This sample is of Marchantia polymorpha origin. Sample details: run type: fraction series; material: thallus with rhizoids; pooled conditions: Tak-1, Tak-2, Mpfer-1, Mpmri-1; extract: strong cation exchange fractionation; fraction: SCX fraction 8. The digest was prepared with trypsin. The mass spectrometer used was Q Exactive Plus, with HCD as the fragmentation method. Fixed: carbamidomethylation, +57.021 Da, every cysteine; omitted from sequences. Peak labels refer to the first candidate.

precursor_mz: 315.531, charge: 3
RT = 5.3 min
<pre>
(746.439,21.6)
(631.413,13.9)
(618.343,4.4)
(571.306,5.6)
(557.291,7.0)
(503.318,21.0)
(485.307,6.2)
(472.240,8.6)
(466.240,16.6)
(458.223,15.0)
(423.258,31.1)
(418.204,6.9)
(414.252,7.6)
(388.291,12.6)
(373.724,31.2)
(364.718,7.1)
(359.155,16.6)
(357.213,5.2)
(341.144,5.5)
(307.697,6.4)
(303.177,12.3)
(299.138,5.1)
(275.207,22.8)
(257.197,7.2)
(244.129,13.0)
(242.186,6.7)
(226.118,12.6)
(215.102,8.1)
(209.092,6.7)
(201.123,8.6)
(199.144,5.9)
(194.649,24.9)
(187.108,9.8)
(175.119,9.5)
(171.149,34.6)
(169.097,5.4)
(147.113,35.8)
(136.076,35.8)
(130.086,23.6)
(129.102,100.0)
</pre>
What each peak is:
- 129.102: y1-H2O
- 130.086: y1-NH3
- 147.113: y1
- 171.149: a2
- 187.108: internal VD-CO
- 194.649: y3^2
- 199.144: b2
- 215.102: internal VD
- 242.186: internal IK
- 244.129: internal DK
- 257.197: y2-H2O
- 275.207: y2
- 307.697: y5-NH3^2
- 357.213: internal KDI
- 359.155: internal DKD
- 364.718: y6-H2O^2
- 373.724: y6^2
- 388.291: y3
- 414.252: y7-H2O^2
- 423.258: y7^2
- 458.223: internal VDKD
- 472.240: internal DKDI
- 485.307: y4-H2O
- 503.318: y4
- 557.291: b5
- 631.413: y5
- 746.439: y6
Candidates, best first:
1) VVDKDIKK 0.99
Modifications: none | Chemical formula: C42H77N11O13 | Neutral mass: 943.571 Da | Order taken from the database: none